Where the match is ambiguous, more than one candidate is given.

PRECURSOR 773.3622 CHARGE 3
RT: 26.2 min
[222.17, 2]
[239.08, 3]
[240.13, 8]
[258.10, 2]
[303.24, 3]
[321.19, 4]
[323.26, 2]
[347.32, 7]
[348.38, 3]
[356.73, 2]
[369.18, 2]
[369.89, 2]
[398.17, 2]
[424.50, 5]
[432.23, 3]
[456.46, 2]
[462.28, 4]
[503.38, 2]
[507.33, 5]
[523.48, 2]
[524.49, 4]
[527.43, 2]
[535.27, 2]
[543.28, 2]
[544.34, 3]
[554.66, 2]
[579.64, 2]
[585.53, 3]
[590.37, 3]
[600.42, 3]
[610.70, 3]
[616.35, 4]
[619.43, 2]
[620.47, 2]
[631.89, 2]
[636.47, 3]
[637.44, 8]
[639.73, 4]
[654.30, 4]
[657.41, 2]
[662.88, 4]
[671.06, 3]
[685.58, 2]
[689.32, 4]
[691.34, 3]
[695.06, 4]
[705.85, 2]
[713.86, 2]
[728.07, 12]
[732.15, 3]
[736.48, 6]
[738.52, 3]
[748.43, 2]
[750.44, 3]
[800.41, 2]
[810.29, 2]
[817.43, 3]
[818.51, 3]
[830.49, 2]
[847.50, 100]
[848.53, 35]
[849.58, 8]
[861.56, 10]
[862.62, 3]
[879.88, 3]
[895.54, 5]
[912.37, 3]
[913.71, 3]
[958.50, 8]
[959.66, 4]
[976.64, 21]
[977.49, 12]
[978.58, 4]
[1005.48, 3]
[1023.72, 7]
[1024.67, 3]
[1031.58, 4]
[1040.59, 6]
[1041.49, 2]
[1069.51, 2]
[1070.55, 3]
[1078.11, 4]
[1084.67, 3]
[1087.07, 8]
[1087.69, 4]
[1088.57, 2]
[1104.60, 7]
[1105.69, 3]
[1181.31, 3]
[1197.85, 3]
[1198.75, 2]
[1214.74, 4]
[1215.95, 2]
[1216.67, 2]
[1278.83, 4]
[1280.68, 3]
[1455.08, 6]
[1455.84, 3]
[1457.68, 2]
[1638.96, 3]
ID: QKVGQLEEQC[Propionamide]QEPC[Carbamidomethyl]QDTVK, probability 90%
PTMs: propionamide on C10 and carbamidomethylation on C14
Chemical formula: C94H156N28O36S2
Calculated mass: 2317.0678 Da
Neutral mass: 2317.065 Da
Stretches of unproven order: Q1-K2, V3-Q9, T17-K19
Matched peaks: [(347.32, "y3+"), (462.28, "y4+"), (590.37, "y5+"), (636.47, "b6-H2O+"), (637.44, "b6-NH3+"), (736.48, "b12++"), (750.44, "y6+"), (830.49, "y7-NH3+"), (847.50, "y7+"), (848.53, "y7+ M+1"), (895.54, "b8-NH3+"), (958.50, "y8-H2O+"), (959.66, "y8-H2O+ M+1"), (976.64, "y8+"), (977.49, "y8+ M+1"), (1031.58, "y17++"), (1040.59, "b9+"), (1041.49, "b9+ M+1"), (1104.60, "y9+"), (1105.69, "y9+ M+1"), (1214.74, "b10+")]

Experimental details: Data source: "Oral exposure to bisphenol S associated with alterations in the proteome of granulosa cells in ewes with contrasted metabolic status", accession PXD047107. The sample material stems from Ovis aries. Experimental condition: strain: Ile-de-France; material: granulosa cells from preovulatory follicles; fraction: gel band 2. Proteins were subjected to digestion with trypsin. Spectrometer: LTQ Orbitrap Velos. Fragment m/z values are accurate only to about 0.5.